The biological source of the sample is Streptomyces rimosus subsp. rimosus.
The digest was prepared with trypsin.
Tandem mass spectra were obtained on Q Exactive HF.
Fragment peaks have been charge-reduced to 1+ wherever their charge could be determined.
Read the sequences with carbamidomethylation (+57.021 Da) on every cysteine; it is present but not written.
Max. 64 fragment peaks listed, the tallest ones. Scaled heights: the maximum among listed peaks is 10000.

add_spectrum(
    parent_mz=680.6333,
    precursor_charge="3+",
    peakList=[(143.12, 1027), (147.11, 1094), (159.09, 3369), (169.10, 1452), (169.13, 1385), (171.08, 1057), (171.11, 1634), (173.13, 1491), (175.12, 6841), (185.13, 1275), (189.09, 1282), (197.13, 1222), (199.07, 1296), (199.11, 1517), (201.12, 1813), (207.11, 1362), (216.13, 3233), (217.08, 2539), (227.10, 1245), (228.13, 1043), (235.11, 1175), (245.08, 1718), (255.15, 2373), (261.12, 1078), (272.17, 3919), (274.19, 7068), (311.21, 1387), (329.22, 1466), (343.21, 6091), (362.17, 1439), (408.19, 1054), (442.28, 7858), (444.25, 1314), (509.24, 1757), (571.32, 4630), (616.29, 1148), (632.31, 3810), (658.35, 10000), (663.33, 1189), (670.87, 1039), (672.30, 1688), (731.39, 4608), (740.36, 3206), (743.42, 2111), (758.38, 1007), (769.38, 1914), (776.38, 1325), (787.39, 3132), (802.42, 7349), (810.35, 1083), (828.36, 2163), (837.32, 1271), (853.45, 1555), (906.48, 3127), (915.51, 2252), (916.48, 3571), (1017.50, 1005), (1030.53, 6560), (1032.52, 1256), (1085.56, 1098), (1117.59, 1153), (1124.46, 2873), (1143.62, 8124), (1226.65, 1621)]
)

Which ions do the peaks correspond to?
175.12 → y1+ +R
272.17 → y2+ +P
343.21 → y3+ +A
442.28 → y4+ +V
571.32 → y5+ +E
658.35 → y6+ +S
787.39 → y7+ +E
199.11 → b2+ +TP
362.17 → b3+ +Y
509.24 → b4+ +F
672.30 → b5+ +Y
1124.46 → b9+
255.15 → y2-NH3+
769.38 → y7-H2O+
828.36 → b7-H2O+
171.11 → a2+
408.19 → internal PYF

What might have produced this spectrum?
TPYFYSSYDEESEVAPR
Conf.: near certain, 99%

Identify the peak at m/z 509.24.
The signal at m/z 509.24 is annotated b4+: the first 4 residues (TPYF), charge 1+.

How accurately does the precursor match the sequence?
We calculate m/z 680.6338, so the error is -0.8 ppm.